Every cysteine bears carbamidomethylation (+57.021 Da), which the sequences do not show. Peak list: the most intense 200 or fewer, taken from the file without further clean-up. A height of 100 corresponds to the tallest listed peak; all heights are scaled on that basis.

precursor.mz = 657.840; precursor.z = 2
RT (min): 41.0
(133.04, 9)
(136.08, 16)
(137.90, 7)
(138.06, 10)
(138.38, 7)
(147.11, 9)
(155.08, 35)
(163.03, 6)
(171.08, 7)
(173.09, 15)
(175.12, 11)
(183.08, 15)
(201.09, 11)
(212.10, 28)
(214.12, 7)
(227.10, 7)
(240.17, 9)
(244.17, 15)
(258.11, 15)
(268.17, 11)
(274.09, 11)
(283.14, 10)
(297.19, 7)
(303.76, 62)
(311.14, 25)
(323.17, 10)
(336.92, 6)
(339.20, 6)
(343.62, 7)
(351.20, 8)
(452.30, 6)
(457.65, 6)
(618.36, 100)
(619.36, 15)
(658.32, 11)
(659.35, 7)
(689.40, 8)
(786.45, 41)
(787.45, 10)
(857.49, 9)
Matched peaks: y1 +K (147.11) | y3 +GF (351.20) | y6 +PGI (618.36) | y7 +A (689.40) | y8 +P (786.45) | y9 +A (857.49) | b2 +EA (201.09) | b3 +G (258.11) | b2-H2O (183.08) | b4-H2O (311.14) | a2 (173.09) | int. PG (155.08) | int. PGI (268.17) | int. PAPG (323.17) | int. APGI (339.20) | y6 13C (619.36) | y8 13C (787.45)
Peptide: EAGAEAPAPGIGFK 0.99
PTMs: none; Elemental formula: C59H91N15O19; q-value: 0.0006; Protein match: Synemin (SYNM, A0A9L0S1K2); Location: 1052-1065; Taxon: Equus caballus; Measured neutral mass: 1313.665 Da; Order not shown by the fragments: E1-A2, A4-E5, P9-I11, G12-F13

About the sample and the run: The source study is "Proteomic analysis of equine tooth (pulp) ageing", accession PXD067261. Organism: Equus caballus. Conditions of this sample: material: dental pulp of cheek tooth; extract: guanidine hydrochloride extract. The digesting enzyme was trypsin. Which instrument? Q Exactive HF.